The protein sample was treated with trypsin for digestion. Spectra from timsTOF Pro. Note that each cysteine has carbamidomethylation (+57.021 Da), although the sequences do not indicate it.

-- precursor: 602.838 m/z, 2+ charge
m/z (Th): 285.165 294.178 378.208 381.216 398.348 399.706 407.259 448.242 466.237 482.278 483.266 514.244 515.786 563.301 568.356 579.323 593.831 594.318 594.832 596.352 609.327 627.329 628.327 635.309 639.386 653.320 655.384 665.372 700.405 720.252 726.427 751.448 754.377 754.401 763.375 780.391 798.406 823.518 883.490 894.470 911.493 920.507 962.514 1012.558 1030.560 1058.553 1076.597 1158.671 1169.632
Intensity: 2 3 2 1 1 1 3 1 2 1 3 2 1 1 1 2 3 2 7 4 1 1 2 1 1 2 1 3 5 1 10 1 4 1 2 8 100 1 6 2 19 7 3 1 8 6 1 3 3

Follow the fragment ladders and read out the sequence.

The precursor has m/z 602.838 and charge 2+, which gives a neutral mass of 1203.661 Da.

y ladder (C-terminus first), start = water + proton (19.018):
y2 294.178: +275.160 = perhaps F + K (order unknown)
y3 407.259: +113.081 = L/I
y5 609.327: +202.068 = perhaps A + M, or D + S (order unknown)
y(n) 920.507: +311.180 = unidentified residues
y(n) 1076.597: +156.090 = R
Remaining mass between the last y ion and MH+: 128.07 = Q

b series, N-terminal residue first, counted from a proton (1.007):
b2 285.165: +284.158 = perhaps Q + R (order unknown)
b4 483.266: +198.101 = perhaps P + T (order unknown)
b5 596.352: +113.086 = L/I
b7 798.406: +202.054 = perhaps D + S (order unknown)
b8 911.493: +113.087 = L/I
b9 1058.553: +147.060 = F
The gap from the last b ion to the whole peptide (MH+, less water) is 128.11, which corresponds to K

What the steps support is QR[gap 198.101]L[gap 202.054]LFK; they leave the rest open. Read L as L or I.

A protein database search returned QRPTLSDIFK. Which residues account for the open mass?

The gap of 198.101 is PT, calculated 198.100.
The gap of 202.054 is SD, calculated 202.059.
Its calculated mass is 1203.661 Da, and the precursor gives 1203.661.

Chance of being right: 99%
Assignments: y2 at 294.18; y3 at 407.26; y5 at 609.33; y8 at 920.51; y9 at 1076.60; b2 at 285.17; b4 at 483.27; b5 at 596.35; b7 at 798.41; b7(2+) at 399.71; b8 at 911.49; b9 at 1058.55; b4-NH3 at 466.24; b5-NH3 at 579.32; b6-H2O at 665.37; b7-H2O at 780.39; b8-NH3 at 894.47; a5 at 568.36; a8 at 883.49; a9 at 1030.56; parent-H2O(2+) at 593.83; parent-NH3(2+) at 594.32; internal PTLSD at 514.24; internal PTLSDI at 627.33